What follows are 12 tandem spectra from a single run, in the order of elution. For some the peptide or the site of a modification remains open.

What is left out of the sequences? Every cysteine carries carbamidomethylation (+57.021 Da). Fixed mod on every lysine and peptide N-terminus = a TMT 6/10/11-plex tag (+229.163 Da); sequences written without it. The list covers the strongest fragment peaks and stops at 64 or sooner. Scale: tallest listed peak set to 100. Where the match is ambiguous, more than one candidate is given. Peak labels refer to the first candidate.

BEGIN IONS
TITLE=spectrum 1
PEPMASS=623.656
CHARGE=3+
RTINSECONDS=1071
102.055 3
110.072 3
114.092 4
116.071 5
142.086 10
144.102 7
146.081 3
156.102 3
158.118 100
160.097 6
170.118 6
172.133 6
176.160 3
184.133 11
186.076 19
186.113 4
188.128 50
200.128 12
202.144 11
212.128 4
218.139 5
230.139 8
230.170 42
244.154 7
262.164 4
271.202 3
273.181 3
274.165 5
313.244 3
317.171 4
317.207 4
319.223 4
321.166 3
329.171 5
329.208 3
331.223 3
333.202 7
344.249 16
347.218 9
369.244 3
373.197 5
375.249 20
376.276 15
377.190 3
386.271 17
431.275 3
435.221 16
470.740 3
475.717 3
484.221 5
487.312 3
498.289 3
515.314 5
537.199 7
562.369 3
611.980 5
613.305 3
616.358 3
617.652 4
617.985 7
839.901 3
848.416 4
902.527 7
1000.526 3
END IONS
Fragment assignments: none
Top candidate: unknown

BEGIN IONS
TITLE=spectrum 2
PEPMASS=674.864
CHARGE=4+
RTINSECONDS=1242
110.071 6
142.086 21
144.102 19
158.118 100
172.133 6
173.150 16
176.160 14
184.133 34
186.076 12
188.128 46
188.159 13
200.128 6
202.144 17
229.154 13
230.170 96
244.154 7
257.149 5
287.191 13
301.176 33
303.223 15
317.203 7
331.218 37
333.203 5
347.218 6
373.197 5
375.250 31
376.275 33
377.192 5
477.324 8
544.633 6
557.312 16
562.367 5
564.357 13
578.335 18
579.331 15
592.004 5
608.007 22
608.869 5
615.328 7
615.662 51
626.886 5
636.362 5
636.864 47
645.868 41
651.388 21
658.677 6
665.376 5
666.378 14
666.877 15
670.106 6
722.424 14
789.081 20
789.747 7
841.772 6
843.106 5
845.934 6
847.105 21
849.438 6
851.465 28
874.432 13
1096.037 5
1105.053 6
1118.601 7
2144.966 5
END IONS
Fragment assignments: {"y1": 376.275, "y2": 477.324, "y3": 564.357, "y4": 651.388, "y5": 722.424, "y6": 851.465, "y12³⁺": 608.007, "y17³⁺": 789.081, "b1": 331.218, "b3": 557.312, "b6": 874.432, "b12³⁺": 615.662, "b13³⁺": 658.677, "a1": 303.223, "precursor-H2O⁴⁺": 670.106, "whole tag": 230.170}
Top candidate: TPESTENRKEVDEASSTK via the M+1 peak
ID confidence: highly likely, 95%
Not ruled out: TPESTEN[Deamidated]RKEVDEASSTK - less likely, 5%
The extra dalton could be deamidation or an isotope peak.

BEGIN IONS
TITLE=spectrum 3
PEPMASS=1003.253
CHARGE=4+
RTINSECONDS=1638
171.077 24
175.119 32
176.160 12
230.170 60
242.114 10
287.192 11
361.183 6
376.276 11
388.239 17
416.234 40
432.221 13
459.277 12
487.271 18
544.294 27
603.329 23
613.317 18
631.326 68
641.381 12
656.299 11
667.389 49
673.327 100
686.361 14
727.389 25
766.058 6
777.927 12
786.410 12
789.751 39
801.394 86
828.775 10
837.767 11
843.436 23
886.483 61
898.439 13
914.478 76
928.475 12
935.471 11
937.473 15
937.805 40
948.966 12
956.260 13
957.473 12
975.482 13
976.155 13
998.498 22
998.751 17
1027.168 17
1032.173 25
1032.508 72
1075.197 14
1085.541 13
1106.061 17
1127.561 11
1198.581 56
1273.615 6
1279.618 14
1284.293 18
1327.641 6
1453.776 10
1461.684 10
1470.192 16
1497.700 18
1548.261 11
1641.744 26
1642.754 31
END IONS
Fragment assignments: {"y1": 175.119, "y3": 361.183, "y4": 432.221, "y7": 673.327, "y8": 786.410, "y9": 843.436, "y10": 957.473, "y12": 1085.541, "y13": 1198.581, "y16": 1497.700, "y18": 1641.744, "y26³⁺": 976.155, "b1": 287.192, "b2": 416.234, "b3": 487.271, "b4": 544.294, "b5": 631.326, "b7": 801.394, "b8": 914.478, "y7-NH3": 656.299, "b5-H2O": 613.317, "a2": 388.239, "a3": 459.277, "a5": 603.329, "a8": 886.483, "precursor-H2O⁴⁺": 998.751, "int. P[Oxidation]G": 171.077, "int. P[Oxidation]GA": 242.114, "int. PKGE": 641.381, "whole tag": 230.170, "y18 isotope": 1642.754}
Top candidate: GEAGSP[Oxidation]GIP[Oxidation]GPKGEDGKDGSP[Oxidation]GEP[Oxidation]GANGLP[Oxidation]GAAGER
ID confidence: more likely than not, 65%

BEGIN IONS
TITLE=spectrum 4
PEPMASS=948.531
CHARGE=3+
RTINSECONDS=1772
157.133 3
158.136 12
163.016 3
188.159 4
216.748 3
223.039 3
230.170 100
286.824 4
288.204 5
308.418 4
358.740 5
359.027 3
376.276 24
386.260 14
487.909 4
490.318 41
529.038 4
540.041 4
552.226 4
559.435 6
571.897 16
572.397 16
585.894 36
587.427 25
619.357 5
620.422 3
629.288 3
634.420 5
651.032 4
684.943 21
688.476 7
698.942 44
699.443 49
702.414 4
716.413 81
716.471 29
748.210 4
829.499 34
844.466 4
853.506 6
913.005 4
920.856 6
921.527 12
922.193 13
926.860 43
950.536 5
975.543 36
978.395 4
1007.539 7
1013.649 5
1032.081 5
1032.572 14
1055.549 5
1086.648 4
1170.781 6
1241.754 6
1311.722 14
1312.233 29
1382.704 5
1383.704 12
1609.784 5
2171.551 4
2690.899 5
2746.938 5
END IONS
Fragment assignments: {"y1": 376.276, "y2": 490.318, "y3": 619.357, "y4": 716.413, "y5": 829.499, "b1": 587.427, "b2": 716.471, "b2²⁺": 358.740, "b4": 1170.781, "b4²⁺": 585.894, "b5²⁺": 634.420, "b6²⁺": 698.942, "b11²⁺": 1007.539, "y7-H2O": 1055.549, "y10-CH4SO": 1382.704, "b2-NH3": 699.443, "a1": 559.435, "a2": 688.476, "precursor-CH4SO³⁺": 926.860, "whole tag": 230.170, "y10-CH4SO isotope": 1383.704}
Top candidate: KEPKPEPM[Oxidation]EEDLPENK via the M+1 peak
ID confidence: highly likely, 85%
Not ruled out: KEPKPEP[Oxidation]MEEDLPENK via the M+1 peak - less likely, 10%
The fragments leave the site open.

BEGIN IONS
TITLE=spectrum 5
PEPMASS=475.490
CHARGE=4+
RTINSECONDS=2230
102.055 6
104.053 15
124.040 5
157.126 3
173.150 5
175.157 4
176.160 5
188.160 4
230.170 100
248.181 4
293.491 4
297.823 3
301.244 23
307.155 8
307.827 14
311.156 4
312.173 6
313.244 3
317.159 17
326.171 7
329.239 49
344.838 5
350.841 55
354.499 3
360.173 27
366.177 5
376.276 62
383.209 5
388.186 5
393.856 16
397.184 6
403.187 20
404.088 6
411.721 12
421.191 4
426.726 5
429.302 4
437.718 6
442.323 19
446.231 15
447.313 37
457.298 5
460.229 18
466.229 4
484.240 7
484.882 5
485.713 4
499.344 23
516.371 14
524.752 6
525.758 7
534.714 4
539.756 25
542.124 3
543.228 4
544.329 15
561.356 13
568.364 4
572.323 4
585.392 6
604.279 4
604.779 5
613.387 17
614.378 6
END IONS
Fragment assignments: {"y1": 376.276, "y2": 447.313, "y3": 561.356, "b1": 329.239, "b2": 442.323, "b3": 499.344, "b4": 613.387, "y2-H2O": 429.302, "y3-NH3": 544.329, "y5-H2O²⁺": 421.191, "y6-H2O²⁺": 485.713, "y7-NH3²⁺": 543.228, "a1": 301.244, "a4": 585.392, "int. NEE[Cation:Ca]M": 542.124, "imm(E)": 102.055, "imm(M)": 104.053, "whole tag": 230.170}
Top candidate: VLGNPSNEEMNAK with a calcium ion in place of two protons (+37.947 Da) (unlocalised)
ID confidence: highly likely, 90%

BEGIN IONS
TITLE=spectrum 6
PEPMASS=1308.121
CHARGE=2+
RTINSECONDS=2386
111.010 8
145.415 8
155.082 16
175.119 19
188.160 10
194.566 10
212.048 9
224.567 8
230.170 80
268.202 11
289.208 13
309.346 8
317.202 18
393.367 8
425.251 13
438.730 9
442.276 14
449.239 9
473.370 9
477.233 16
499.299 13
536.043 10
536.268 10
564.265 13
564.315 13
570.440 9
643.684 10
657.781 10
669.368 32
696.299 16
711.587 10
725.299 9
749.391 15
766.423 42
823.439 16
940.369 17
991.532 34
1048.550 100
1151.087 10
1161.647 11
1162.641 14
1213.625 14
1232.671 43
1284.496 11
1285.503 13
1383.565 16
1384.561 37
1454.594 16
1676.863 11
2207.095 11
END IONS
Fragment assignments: {"y1": 175.119, "y4": 442.276, "y5": 499.299, "y7": 669.368, "y8": 766.423, "y9": 823.439, "y11": 991.532, "y12": 1048.550, "y13": 1161.647, "y14": 1232.671, "b1": 317.202, "b2": 477.233, "b3": 564.265, "b6": 940.369, "b9": 1284.496, "b10": 1383.565, "b11": 1454.594, "y4-NH3": 425.251, "y8-NH3": 749.391, "a1": 289.208, "a2": 449.239, "a3": 536.268, "int. GP": 155.082, "whole tag": 230.170, "y13 isotope": 1162.641, "b9 isotope": 1285.503}
Top candidate: SCSCSETNEVALGPAGPP[Oxidation]GGPGLR
ID confidence: more likely than not, 75%

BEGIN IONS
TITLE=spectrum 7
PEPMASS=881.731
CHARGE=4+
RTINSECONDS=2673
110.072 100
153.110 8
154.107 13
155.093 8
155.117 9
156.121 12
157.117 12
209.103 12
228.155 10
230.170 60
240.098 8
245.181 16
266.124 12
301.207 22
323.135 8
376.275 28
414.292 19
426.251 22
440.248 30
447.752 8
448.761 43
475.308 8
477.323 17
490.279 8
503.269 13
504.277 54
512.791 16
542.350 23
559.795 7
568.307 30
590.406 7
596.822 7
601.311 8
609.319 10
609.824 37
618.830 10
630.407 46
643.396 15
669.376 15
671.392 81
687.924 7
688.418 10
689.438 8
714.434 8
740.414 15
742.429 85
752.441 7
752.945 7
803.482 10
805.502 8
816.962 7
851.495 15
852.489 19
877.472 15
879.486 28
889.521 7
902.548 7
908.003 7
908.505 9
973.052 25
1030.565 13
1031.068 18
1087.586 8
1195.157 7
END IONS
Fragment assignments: none
Top candidate: no peptide assigned

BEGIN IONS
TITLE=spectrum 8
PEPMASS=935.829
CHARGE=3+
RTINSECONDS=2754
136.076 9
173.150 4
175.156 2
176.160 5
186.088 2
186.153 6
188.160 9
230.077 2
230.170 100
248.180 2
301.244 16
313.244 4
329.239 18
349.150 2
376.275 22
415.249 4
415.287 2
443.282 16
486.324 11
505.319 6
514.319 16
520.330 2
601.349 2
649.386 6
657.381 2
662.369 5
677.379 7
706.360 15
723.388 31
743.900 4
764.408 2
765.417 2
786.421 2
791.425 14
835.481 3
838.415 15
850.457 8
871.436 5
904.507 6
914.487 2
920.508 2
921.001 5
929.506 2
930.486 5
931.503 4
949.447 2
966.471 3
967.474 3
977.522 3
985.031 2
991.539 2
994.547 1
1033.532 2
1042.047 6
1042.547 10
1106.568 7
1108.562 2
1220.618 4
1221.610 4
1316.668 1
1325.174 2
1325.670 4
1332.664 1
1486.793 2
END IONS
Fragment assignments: {"y1": 376.275, "y2": 505.319, "y3": 723.388, "y4": 838.415, "y5": 966.471, "y6²⁺": 662.369, "y7": 1486.793, "y7²⁺": 743.900, "y9²⁺": 850.457, "b1": 329.239, "b2": 443.282, "b3": 514.319, "b4": 677.379, "b5": 791.425, "b6": 904.507, "b7": 991.539, "b8": 1106.568, "b9": 1220.618, "b12²⁺": 920.508, "b14²⁺": 1042.047, "y3-NH3": 706.360, "y5-NH3": 949.447, "b14-NH3²⁺": 1033.532, "a1": 301.244, "a2": 415.287, "a3": 486.324, "a4": 649.386, "int. NA": 186.088, "int. DN": 230.077, "int. NAY": 349.150, "int. KQD": 601.349, "imm(Y)": 136.076, "whole tag": 230.170, "y5 isotope": 967.474, "b14²⁺ isotope": 1042.547, "b9 isotope": 1221.610}
Top candidate: VNAYNLSDNVYKQDW[Dioxidation]EK
ID confidence: highly likely, 90%

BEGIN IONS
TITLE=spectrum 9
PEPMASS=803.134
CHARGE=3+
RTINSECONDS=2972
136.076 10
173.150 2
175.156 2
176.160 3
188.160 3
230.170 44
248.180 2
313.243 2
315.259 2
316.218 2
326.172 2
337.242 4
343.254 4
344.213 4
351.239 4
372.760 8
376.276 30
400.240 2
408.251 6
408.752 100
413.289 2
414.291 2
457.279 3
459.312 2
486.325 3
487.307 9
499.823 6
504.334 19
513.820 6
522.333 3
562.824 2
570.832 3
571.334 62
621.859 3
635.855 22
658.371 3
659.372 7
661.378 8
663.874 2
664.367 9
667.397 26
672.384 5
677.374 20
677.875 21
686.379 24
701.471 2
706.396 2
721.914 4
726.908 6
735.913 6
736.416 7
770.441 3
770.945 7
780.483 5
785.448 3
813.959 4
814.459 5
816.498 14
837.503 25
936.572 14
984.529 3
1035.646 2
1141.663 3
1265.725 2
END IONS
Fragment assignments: none
Top candidate: not identified

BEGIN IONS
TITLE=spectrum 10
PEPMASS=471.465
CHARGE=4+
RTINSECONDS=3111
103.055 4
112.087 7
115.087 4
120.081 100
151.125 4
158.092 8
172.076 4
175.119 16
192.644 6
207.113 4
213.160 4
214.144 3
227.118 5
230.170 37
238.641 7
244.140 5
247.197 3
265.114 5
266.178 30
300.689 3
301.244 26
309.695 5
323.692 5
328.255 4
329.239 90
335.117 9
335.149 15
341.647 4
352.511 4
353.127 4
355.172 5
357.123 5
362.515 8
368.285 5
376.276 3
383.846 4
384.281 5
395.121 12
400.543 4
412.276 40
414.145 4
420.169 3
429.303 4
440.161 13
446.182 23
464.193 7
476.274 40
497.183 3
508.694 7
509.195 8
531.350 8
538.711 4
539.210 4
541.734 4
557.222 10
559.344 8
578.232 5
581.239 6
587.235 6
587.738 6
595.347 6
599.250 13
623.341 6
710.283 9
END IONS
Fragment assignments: {"y1": 175.119, "y2": 335.149, "y3": 464.193, "y8²⁺": 538.711, "y9²⁺": 587.235, "b1": 329.239, "b2": 476.274, "b3": 623.341, "y1-NH3": 158.092, "y3-H2O": 446.182, "y9-H2O²⁺": 578.232, "b2-CH4SO": 412.276, "b3-CH4SO": 559.344, "a1": 301.244, "a3": 595.347, "int. PFGQIE[Cation:Ca]": 710.283, "imm(R-NH3)": 112.087, "imm(F)": 120.081, "whole tag": 230.170, "y8²⁺ isotope": 539.210, "y9²⁺ isotope": 587.738}
Top candidate: VM[Oxidation]FSPFGQIEECR and a calcium ion in place of two protons (+37.947 Da), position not fixed by the fragments
ID confidence: highly likely, 90%

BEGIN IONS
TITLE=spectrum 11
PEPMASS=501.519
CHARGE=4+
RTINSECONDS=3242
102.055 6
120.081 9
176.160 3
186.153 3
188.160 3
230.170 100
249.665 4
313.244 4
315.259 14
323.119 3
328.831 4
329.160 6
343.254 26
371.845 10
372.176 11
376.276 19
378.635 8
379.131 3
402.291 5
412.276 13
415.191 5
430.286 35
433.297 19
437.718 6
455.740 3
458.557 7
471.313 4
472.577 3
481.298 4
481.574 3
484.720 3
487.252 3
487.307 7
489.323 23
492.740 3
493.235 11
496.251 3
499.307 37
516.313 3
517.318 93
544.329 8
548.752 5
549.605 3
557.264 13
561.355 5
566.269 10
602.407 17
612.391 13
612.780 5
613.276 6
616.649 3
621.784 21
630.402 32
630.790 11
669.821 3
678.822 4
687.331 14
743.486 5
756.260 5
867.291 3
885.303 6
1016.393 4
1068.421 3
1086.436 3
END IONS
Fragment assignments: {"y1": 376.276, "y2": 433.297, "y3": 561.355, "y7²⁺": 566.269, "y8²⁺": 630.790, "y9²⁺": 687.331, "b1": 343.254, "b2": 430.286, "b3": 517.318, "b4": 630.402, "b5": 743.486, "y3-NH3": 544.329, "y7-H2O²⁺": 557.264, "y8-H2O²⁺": 621.784, "y9-NH3²⁺": 678.822, "b2-H2O": 412.276, "b3-H2O": 499.307, "b4-H2O": 612.391, "a1": 315.259, "a2": 402.291, "a3": 489.323, "a4": 602.407, "imm(E)": 102.055, "imm(F)": 120.081, "whole tag": 230.170}
Top candidate: ISSLLEEQFQQGK, carrying a calcium ion in place of two protons (+37.947 Da) at an undetermined site
ID confidence: highly likely, 90%

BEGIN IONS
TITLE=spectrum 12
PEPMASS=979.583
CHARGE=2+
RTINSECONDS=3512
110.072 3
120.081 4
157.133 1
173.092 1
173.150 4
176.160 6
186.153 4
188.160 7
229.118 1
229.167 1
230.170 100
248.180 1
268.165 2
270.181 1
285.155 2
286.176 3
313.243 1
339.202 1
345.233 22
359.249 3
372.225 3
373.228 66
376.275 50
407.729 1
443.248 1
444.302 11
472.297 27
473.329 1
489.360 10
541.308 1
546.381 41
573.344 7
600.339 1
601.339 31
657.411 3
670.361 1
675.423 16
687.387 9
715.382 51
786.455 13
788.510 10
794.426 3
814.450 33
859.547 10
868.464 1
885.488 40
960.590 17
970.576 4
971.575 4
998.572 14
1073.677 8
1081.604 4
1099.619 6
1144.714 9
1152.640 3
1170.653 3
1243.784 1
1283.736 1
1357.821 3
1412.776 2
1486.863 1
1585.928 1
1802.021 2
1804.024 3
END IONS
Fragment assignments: {"y1": 376.275, "y2": 489.360, "y3": 546.381, "y4": 675.423, "y5": 788.510, "y6": 859.547, "y7": 960.590, "y8": 1073.677, "y9": 1144.714, "y10": 1243.784, "y11": 1357.821, "y12": 1486.863, "y13": 1585.928, "b1": 373.228, "b2": 472.297, "b3": 601.339, "b4": 715.382, "b5": 814.450, "b6": 885.488, "b7": 998.572, "b8": 1099.619, "b9": 1170.653, "b10": 1283.736, "b11": 1412.776, "y1-NH3": 359.249, "y4-H2O": 657.411, "b6-NH3": 868.464, "b8-H2O": 1081.604, "b9-H2O": 1152.640, "a1": 345.233, "a2": 444.302, "a3": 573.344, "a4": 687.387, "a5": 786.455, "precursor-H2O²⁺": 970.576, "int. TA": 173.092, "int. VE": 229.118, "int. AIT-H2O": 268.165, "int. NVA": 285.155, "int. AIT": 286.176, "whole tag": 230.170}
Top candidate: E[Methyl]VENVAITALEGLK
ID confidence: highly likely, 90%

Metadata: Sample species: Mus musculus. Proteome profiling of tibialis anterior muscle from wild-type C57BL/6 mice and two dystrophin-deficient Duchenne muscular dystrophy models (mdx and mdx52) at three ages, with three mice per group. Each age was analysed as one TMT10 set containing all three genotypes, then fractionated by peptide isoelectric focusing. Conditions of this sample: strain: C57BL/6 background; material: tibialis anterior muscle; health: mixed: healthy and Duchenne muscular dystrophy models; multiplexed genotypes: wild type, mdx, mdx52 (3 mice each); fraction: IEF fraction 53. Proteolysis: trypsin. The fragmentation method was HCD, and the measurements were made on Q Exactive.